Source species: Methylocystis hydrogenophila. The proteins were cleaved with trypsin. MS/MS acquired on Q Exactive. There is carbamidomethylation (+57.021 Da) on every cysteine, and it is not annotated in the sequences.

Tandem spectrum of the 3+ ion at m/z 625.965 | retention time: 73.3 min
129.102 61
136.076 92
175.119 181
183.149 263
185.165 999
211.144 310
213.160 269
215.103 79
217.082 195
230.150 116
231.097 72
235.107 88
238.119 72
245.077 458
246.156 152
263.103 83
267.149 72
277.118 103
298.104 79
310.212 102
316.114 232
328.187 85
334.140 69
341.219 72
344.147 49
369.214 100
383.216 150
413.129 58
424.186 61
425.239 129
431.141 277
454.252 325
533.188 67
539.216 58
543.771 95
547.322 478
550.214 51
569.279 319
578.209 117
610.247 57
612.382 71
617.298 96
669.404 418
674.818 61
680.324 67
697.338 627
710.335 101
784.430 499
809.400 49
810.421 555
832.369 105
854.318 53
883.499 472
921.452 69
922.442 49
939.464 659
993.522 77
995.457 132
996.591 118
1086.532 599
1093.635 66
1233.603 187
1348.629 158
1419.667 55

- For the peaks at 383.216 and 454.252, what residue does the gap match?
  Subtraction gives 71.036, which matches the residue mass of alanine (A) (71.037).

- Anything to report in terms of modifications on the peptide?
  No, none.

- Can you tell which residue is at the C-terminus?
  Arginine, written R.

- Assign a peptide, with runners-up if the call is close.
  IVDEADFFEIQDAHAR
Confidence: high

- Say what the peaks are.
  175.119 [y1]; 246.156 [y2]; 383.216 [y3]; 454.252 [y4]; 569.279 [y5]; 697.338 [y6]; 810.421 [y7]; 939.464 [y8]; 1086.532 [y9]; 543.771 [y9 2+]; 1233.603 [y10]; 617.298 [y10 2+]; 1348.629 [y11]; 674.818 [y11 2+]; 1419.667 [y12]; 710.335 [y12 2+]; 832.369 [y14 2+]; 213.160 [b2]; 328.187 [b3]; 921.452 [y8-H2O]; 922.442 [y8-NH3]; 185.165 [a2]; 215.103 [internal-VD]; 217.082 [internal-DE-CO]; 235.107 [internal-DF-CO]; 245.077 [internal-DE]; 263.103 [internal-DF]; 277.118 [internal-FE]; 298.104 [internal-DEA-H2O]; 316.114 [internal-DEA]; 334.140 [internal-ADF]; 344.147 [internal-VDE]; 424.186 [internal-FFE]; 431.141 [internal-DEAD]; 539.216 [internal-DFFE]

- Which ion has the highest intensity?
  m/z 185.165 is assigned as a2, that is, the first 2 residues (IV), charge 1+, minus CO.